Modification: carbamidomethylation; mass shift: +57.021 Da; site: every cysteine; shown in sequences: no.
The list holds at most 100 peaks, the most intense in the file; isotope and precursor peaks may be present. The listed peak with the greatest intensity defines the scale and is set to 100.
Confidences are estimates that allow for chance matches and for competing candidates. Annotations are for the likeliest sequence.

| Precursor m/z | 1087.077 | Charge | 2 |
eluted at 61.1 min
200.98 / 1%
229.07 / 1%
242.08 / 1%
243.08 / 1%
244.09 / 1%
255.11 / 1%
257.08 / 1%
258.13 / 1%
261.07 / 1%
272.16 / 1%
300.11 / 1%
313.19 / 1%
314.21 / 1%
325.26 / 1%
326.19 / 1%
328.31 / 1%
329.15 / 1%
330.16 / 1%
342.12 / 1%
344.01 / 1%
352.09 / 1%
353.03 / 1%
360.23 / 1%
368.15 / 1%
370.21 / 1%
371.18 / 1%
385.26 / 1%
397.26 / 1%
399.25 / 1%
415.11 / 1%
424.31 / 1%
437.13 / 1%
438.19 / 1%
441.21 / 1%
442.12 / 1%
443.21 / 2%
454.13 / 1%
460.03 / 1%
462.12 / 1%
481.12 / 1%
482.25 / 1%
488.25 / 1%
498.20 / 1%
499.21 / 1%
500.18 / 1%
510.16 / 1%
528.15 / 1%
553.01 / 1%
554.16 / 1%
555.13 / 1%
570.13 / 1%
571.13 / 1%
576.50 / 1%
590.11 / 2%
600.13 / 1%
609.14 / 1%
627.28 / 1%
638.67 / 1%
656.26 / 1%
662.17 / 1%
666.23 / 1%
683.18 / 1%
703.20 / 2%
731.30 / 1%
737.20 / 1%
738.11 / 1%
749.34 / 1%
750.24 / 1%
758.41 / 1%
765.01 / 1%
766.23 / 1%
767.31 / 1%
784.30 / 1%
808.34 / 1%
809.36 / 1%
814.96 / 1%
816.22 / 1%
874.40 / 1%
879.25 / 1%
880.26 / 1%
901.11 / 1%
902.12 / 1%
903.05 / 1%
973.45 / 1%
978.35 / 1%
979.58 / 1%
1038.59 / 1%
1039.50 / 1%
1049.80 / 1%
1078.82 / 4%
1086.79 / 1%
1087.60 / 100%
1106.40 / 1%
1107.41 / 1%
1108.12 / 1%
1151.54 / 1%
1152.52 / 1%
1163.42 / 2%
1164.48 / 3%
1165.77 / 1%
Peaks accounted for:
| m/z | ion |
|---|---|
| 229.07 | a3+ |
| 257.08 | b3+ |
| 342.12 | a4+ |
| 352.09 | b4-H2O+ |
| 353.03 | b4-NH3+ |
| 370.21 | b4+ |
| 437.13 | y3+ |
| 481.12 | b5-H2O+ |
| 482.25 | b5-NH3+ |
| 499.21 | b5+ |
| 570.13 | b6+ |
| 600.13 | y4+ |
| 666.23 | b7-NH3+ |
| 683.18 | b7+ |
| 737.20 | y5+ |
| 766.23 | b8-H2O+ |
| 784.30 | b8+ |
| 808.34 | y6+ |
| 978.35 | y8+ |
| 1078.82 | parent-NH3++ |
| 1106.40 | y10+ |
| 1163.42 | y11+ |
Putative peptide: QGALEAITIIGGAGLAHYFDR - near certain
Formula: C98H153N27O29
Theoretical neutral mass: 2172.1328 Da
Bond coverage: 13 of 20
Residues the ladder does not order: Q1-A3, G12-A13, G14-L15, F19-R21

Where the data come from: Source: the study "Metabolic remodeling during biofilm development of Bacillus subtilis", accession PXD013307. Source organism: Bacillus subtilis subsp. subtilis NCIB 3610 = ATCC 6051 = DSM 10. Recorded for this sample: strain: NCIB 3610; material: pellicle biofilm cells; time: 28 h. The digestion used trypsin. MS2 fragmentation method: HCD. Low-resolution MS/MS; allow 0.5 m/z on fragment masses.